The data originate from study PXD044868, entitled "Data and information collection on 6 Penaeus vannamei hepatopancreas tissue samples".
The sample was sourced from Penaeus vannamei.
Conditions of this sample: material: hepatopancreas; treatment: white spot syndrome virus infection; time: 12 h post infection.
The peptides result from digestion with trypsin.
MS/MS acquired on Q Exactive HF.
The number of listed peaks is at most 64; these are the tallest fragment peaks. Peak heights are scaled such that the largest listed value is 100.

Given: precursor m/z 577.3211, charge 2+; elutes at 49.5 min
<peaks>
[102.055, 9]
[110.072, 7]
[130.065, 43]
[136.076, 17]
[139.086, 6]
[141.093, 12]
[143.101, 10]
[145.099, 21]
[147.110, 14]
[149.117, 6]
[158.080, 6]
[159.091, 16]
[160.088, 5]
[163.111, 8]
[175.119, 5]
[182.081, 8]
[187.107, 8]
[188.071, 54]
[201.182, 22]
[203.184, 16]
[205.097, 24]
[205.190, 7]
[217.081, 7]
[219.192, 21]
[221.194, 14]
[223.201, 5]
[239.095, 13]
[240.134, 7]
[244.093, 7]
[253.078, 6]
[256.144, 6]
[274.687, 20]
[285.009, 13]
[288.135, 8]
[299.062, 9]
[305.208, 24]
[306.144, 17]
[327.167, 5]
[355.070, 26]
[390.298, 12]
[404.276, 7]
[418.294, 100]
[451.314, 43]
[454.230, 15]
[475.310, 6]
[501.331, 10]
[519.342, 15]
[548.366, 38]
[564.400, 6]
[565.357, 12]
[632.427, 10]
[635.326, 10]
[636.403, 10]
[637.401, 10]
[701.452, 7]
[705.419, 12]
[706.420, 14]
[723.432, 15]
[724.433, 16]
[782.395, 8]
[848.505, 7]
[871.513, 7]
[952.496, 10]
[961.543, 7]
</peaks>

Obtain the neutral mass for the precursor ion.
It comes to 1152.628 Da, via (m/z − 1.00728) × 2.

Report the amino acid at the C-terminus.
Tryptophan (W)

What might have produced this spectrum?
[iTRAQ8plex]-ITISETW
How sure: 0.95

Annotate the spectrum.
- 102.06: E immonium
- 159.09: W immonium
- 205.10: y1
- 288.14: y2-H2O
- 306.14: y2
- 390.30: a1
- 418.29: b1
- 501.33: b2-H2O
- 519.34: b2
- 632.43: b3
- 701.45: b4-H2O
- 848.51: b5

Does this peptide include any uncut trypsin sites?
Count: 0.

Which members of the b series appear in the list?
b1, b2, b3 and b5.

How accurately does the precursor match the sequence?
Calculated m/z 577.3239 implies an error of -4.9 ppm.